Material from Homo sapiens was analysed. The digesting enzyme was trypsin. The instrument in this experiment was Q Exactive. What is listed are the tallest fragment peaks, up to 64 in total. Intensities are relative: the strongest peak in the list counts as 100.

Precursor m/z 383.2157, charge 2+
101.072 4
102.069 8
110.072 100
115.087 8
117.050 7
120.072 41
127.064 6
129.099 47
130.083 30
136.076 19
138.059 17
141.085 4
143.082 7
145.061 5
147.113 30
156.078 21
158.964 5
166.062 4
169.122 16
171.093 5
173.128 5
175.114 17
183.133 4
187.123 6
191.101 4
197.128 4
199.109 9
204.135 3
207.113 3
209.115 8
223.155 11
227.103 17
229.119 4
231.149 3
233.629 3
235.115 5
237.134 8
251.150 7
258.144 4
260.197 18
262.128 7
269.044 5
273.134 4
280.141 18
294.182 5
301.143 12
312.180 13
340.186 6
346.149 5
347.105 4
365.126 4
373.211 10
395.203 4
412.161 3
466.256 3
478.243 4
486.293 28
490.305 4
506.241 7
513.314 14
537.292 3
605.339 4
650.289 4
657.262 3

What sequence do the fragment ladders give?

The 2+ precursor ion, m/z 383.2157, has neutral mass 764.417 Da.

y-ion ladder, read starting at the C-terminus, from H2O plus a proton (19.018):
y1 147.113: +128.095 = K
y2 260.197: +113.084 = L/I
y4 486.293: +226.096 = a gap, perhaps E + P
Remainder from the last y ion to MH+: 279.13 = an unassigned stretch

b series | from N-terminus | start H+ (1.007):
b2 143.082: +142.075 = possibly A + A
b3 280.141: +137.059 = H
b5 506.241: +226.100 = a gap, perhaps E + P
What is left from the last b ion to MH+ less water: 241.17 = a gap, perhaps K + L/I

Together the steps give <gap 142.075>H<gap 226.100>LK, with each open stretch written as its mass. Each L may be isoleucine.

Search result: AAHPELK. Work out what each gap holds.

142.075 Da is AA, whose residues add up to 142.074.
226.100 Da is PE, whose residues add up to 226.095.
Its calculated mass is 764.418 Da, and the precursor gives 764.417.

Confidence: fairly high, 85%
Ions assigned: 110.07 imm. H; 115.09 a2+; 143.08 b2+; 147.11 y1+; 260.20 y2+; 262.13 b3-H2O+; 280.14 b3+; 312.18 y5++; 340.19 internal-PEL; 478.24 a5+; 486.29 y4+; 506.24 b5+; 605.34 y5-H2O+